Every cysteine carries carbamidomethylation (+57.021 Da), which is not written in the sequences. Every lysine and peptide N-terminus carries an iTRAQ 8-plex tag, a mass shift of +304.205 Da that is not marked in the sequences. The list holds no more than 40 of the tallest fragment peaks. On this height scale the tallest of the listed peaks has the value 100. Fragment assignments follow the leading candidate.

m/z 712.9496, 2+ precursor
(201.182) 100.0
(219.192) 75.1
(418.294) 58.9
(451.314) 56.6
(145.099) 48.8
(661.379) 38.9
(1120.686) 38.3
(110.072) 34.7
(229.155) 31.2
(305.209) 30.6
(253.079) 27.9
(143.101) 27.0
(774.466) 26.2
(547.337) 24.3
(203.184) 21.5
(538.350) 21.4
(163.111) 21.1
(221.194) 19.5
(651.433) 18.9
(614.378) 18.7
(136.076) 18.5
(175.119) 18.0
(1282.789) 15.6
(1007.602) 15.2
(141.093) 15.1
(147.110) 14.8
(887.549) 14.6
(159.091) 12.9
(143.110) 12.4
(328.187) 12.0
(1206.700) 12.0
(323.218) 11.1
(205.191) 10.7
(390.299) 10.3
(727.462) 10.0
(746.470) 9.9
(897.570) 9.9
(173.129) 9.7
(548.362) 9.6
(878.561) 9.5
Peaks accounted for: 418.294: b1; 451.314: y1; 661.379: b3; 774.466: b4; 547.337: b2; 538.350: y2; 651.433: y3; 1007.602: y6; 887.549: b5; 390.299: a1; 746.470: a4; 878.561: y5
Call: LENILSK (prob. 80%) or IEINLSK (prob. 20%)
More than one peptide fits the precursor and some of the fragments.

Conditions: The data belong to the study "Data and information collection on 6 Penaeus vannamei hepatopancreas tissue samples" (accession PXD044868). Origin (species): Penaeus vannamei. Sample conditions: material: hepatopancreas; treatment: white spot syndrome virus infection; time: 12 h post infection. Proteins were subjected to digestion with trypsin. The mass spectrometer used for acquisition was Q Exactive HF.